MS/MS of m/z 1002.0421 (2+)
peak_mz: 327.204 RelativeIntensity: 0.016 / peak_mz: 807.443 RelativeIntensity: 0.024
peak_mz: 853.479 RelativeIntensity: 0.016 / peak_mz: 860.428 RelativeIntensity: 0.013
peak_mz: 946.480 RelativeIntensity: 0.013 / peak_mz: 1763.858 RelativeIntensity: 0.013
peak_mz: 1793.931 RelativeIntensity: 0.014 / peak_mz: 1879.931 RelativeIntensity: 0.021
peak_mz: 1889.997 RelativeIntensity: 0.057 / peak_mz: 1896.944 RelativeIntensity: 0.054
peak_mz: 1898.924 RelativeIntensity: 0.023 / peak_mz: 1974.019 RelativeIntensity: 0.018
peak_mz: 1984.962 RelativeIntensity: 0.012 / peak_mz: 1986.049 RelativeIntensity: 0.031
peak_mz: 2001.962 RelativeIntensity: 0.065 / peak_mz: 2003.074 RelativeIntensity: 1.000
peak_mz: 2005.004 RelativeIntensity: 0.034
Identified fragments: {"y17": 1889.997, "parent": 2003.074}
Sequences that fit:
- IPNIEEYKAAVEGIDLTK: 60%
- other: 40%

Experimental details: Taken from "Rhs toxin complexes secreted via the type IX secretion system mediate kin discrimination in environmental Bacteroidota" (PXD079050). The sample was taken from Chryseobacterium nematophagum. Experimental condition: material: culture supernatant (secreted proteins); time: overnight culture; extract: TCA precipitation. Peptides were produced with trypsin as the protease. Instrument of acquisition: timsTOF HT.